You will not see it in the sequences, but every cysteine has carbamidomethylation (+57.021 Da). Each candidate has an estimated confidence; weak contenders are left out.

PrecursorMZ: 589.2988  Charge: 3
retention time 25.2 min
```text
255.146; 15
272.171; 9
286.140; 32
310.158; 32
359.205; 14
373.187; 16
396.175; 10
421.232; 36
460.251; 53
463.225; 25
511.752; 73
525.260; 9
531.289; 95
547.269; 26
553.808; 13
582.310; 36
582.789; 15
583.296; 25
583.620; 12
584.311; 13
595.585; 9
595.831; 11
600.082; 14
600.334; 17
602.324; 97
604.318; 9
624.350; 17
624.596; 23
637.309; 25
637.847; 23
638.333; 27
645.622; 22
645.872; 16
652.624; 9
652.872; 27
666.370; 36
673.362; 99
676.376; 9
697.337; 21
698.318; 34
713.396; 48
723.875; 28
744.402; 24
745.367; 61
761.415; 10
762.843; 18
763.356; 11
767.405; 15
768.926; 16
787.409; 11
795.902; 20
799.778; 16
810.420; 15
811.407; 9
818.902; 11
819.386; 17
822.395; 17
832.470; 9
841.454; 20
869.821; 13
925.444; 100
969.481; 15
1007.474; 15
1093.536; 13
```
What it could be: unassigned

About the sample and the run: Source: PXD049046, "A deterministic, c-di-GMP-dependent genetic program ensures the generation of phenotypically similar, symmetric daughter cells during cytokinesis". The specimen is from Myxococcus xanthus. Recorded for this sample: material: cells; treatment: biotin 100 µM and cephalexin 35 µg/ml; time: 4 h; medium: 1% CTT liquid medium; extract: streptavidin enrichment of biotinylated proteins, on-bead tryptic digest. Proteolytic enzyme: trypsin. Spectra from Orbitrap Exploris 480, fragmentation method HCD.